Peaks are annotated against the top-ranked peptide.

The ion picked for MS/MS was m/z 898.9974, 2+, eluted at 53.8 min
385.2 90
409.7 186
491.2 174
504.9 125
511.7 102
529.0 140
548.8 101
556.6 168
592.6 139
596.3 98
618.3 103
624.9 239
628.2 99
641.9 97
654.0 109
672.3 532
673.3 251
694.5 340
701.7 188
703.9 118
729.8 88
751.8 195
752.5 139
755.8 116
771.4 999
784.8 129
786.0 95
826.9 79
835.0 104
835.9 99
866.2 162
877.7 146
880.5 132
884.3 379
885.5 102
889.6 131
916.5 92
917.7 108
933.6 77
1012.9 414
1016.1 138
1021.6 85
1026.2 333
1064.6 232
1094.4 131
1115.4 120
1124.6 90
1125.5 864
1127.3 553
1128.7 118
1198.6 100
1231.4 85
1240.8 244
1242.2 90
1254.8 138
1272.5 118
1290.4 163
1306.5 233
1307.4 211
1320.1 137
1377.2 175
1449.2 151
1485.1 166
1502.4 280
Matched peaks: y3 385.2, y6 672.3, y7 771.4, y8 884.3, y9 1012.9, y10 1127.3, y11 1240.8, y12²⁺ 694.5, y13²⁺ 751.8, b3 409.7, b8 1026.2, b9 1125.5, a4 529.0, y6+i 673.3, y8+i 885.5
Plausible peptides:
1) MYDFLDKLVTVSLPR (0.90)
Modified residues: none
Chemical formula: C83H133N19O23S
Monoisotopic mass: 1795.9542 Da
Mass error: +14.5 ppm
Explained intensity: 46%
Bond coverage: 9 of 14
Protein match: Large ribosomal subunit protein uL5 (rplE, A0A2T5IP92)
Species: Trichococcus patagoniensis
Neutral mass: 1795.980 Da

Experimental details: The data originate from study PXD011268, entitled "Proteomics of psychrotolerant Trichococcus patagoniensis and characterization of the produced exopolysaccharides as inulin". Sampled organism(s): Trichococcus patagoniensis. Recorded for this sample: strain: DSM 18806T; material: cells; treatment: growth at 0 °C; extract: French press lysate, in-gel tryptic digest; fraction: gel slice d. Digestion: trypsin. These are CID spectra acquired on LTQ Orbitrap. Expect fragment mass errors of up to 0.5 m/z.